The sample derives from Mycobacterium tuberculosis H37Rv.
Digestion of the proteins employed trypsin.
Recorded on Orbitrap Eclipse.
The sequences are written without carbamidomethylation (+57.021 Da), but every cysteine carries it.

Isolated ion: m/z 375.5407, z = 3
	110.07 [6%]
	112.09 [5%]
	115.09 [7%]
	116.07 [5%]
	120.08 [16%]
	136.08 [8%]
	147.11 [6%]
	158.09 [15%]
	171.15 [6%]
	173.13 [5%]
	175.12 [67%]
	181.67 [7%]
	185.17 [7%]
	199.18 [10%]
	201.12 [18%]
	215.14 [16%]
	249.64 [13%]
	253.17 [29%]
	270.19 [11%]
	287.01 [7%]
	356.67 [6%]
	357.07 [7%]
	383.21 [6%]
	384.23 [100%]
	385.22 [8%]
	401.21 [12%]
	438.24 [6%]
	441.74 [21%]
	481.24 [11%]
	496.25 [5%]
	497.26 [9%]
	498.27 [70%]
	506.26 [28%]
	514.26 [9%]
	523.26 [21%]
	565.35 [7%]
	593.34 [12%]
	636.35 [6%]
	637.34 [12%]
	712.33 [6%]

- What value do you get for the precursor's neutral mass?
  Taking the proton mass 1.00728 off the m/z and then multiplying by 3 gives 1123.600 Da.

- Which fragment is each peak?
  y1: 175.12
y3: 401.21
y4: 498.27
y4(2+): 249.64
y6(2+): 384.23
y7(2+): 441.74
y8(2+): 506.26
y1-NH3: 158.09
y4-NH3: 481.24
y5-NH3: 637.34
y8-H2O(2+): 497.26
a2: 215.14
internal LR: 270.19
internal DLR: 385.22
internal EDLR: 514.26
imm. R-NH3: 112.09

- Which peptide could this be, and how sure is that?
  1. LEDLRPPER | 99%

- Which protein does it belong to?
  Serine/threonine protein phosphatase PstP (pstP, P9WHW5), residues 385 to 393.